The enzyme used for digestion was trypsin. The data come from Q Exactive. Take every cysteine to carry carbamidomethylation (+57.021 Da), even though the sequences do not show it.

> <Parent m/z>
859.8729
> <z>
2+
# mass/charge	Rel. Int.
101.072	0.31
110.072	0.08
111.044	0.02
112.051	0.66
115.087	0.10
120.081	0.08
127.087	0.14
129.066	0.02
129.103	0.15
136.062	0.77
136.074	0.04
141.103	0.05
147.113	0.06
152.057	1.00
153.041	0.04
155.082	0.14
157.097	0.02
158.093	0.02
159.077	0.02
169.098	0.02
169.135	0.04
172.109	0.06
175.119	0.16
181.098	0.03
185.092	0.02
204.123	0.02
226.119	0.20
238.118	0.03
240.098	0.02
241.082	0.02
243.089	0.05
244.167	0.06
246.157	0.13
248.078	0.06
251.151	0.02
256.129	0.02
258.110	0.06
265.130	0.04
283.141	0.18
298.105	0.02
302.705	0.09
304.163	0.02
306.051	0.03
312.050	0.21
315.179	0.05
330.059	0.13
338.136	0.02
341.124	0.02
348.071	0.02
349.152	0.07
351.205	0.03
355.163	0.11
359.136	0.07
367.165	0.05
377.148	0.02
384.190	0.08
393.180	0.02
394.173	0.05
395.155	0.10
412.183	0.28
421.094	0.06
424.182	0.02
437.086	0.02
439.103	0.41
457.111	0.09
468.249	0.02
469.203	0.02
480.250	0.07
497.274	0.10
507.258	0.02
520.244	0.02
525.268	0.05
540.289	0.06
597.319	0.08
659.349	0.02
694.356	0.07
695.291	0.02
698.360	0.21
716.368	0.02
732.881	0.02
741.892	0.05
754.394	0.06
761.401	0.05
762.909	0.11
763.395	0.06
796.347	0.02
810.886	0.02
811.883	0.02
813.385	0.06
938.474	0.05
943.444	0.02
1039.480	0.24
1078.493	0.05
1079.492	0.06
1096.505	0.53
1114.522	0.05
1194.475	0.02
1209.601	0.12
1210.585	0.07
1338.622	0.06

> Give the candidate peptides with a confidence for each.
GPQEIGPEDTGPQS[Phospho]AR
Chance of being right: 0.99

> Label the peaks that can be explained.
175.12  y1
246.16  y2
695.29  y6
796.35  y7
1194.48  y11
155.08  b2
283.14  b3
412.18  b4
525.27  b5
158.09  y1-NH3
315.18  y3-H3PO4
540.29  y5-H3PO4
597.32  y6-H3PO4
698.36  y7-H3PO4
813.39  y8-H3PO4
1039.48  y10-H3PO4
520.24  y10-H3PO4^2
1096.51  y11-H3PO4
1209.60  y12-H3PO4
1338.62  y13-H3PO4
265.13  b3-H2O
394.17  b4-H2O
395.16  b4-NH3
507.26  b5-H2O
127.09  a2
384.19  a4
497.27  a5
810.89  precursor-H3PO4^2
238.12  int. TGP-H2O
256.13  int. TGP
355.16  int. PQE
468.25  int. PQEI
101.07  imm. Q

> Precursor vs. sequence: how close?
Expected m/z 859.8727; deviation +0.2 ppm.

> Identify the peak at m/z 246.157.
At m/z 246.157: y2, corresponding to the last 2 residues (AR), charge 1+.

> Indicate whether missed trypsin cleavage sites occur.
There are none.

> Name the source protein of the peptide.
Protein phosphatase 4 core regulatory subunit R2 (NCU00900, Q7SCV4), residues 439 to 454.